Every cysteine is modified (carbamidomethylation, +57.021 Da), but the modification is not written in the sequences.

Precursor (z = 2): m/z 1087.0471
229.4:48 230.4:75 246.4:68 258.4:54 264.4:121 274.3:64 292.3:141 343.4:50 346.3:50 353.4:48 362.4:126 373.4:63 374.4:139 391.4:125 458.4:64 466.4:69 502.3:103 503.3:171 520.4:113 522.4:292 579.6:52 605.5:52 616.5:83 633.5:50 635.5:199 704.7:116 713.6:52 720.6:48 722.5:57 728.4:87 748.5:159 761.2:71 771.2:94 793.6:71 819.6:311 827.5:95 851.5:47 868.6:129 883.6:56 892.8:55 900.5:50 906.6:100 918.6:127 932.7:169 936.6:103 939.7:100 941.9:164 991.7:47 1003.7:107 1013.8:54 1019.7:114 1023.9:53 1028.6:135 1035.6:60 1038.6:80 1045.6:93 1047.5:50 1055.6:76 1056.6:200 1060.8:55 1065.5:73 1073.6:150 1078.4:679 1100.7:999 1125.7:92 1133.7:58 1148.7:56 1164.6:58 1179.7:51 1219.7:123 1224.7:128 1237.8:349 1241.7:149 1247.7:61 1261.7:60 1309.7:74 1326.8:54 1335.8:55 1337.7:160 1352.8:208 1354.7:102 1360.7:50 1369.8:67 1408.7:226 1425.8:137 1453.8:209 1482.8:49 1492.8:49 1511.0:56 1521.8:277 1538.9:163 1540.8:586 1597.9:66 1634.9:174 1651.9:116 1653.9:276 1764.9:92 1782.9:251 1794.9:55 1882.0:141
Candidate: QYVELSTDHPAIALLCSQK, very high
Modified residues: only the fixed ones
Molecular formula: C95H153N25O31S
Precursor error: -4.1 ppm
Share of listed intensity explained: 77%
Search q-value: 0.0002
Observed mass: 2172.080 Da
Annotation: 1100.7 [y10], 1078.4 [precursor-H2O^2], 1540.8 [y14], 1237.8 [y11], 819.6 [y7], 522.4 [y4], 1521.8 [b14-NH3], 1653.9 [y15], 1782.9 [y16], 1408.7 [b13-NH3], 1453.8 [y13], 1352.8 [y12], 1056.6 [b9-NH3], 635.5 [y5], 1634.9 [b15-NH3], 503.3 [b4-NH3], 932.7 [y8], 941.9 [y17^2], 1538.9 [b14], 1337.7 [b12-NH3], 748.5 [y6], 1073.6 [b9], 1241.7 [b11], 1882.0 [y17 or b17-NH3], 292.3 [b2], 374.4 [b3-NH3], 1425.8 [b13], 1224.7 [b11-NH3], 918.6 [b8-H2O], 362.4 [y3], 391.4 [b3], 1219.7 [y11-H2O], 264.4 [a2], 1651.9 [b15], 520.4 [b4], 1003.7 [y9], 502.3 [b4-H2O or y9^2], 936.6 [b8], 1354.7 [b12], 906.6 [b16^2], 827.5 [y15^2], 771.2 [y14^2], 1045.6 [a9], 1764.9 [y16-H2O], 616.5 [b5-NH3], 1055.6 [b9-H2O], 793.6 [a7], 274.3 [b2-H2O], 373.4 [b3-H2O], 1511.0 [a14], 1794.9 [b16-NH3], 1335.8 [y12-NH3], 1326.8 [a12], 258.4 [y2-NH3], 605.5 [a5], 633.5 [b5], 720.6 [b6]

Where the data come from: Experimental condition: run type: fraction series; organism: Candidatus Nanohaloarchaeum antarcticus with Halorubrum lacusprofundi (enrichment co-culture); material: cells (whole cell protein extract); extract: SDS-PAGE gel slice, in-gel trypsin digest; fraction: gel slice below 52 kDa. Cleavage enzyme: trypsin. These spectra were measured on Orbitrap Fusion Lumos. Fragment m/z values are accurate only to about 0.5.